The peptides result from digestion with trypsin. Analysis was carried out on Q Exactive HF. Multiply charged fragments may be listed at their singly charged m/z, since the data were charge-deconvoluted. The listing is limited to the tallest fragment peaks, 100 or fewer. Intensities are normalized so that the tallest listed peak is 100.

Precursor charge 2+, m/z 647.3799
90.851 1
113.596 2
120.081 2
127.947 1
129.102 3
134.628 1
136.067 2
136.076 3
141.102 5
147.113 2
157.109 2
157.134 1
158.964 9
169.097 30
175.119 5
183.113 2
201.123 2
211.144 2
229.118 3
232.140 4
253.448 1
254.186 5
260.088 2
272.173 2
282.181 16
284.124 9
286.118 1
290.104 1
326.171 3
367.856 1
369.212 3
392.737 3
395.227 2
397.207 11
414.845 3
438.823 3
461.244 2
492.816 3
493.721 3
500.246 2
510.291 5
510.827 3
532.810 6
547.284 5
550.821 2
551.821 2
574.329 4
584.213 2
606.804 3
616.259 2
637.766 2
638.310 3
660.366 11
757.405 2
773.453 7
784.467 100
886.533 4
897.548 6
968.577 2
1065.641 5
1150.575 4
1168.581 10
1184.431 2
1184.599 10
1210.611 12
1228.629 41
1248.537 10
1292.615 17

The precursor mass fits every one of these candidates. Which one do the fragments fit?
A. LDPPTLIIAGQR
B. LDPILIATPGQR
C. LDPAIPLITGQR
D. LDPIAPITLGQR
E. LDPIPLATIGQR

LDPAIPLITGQR (C).

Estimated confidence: very strong
Fragment ions:
y1-H2O 157.109
y1 175.119
a2 201.123
b2 229.118
int PAI 282.181
int DPA 284.124
b3 326.171
a4 369.212
y7^2 392.737
b4 397.207
y4 461.244
b5 510.291
y5 574.329
y7 784.467
y8 897.548
y9 968.577
y10 1065.641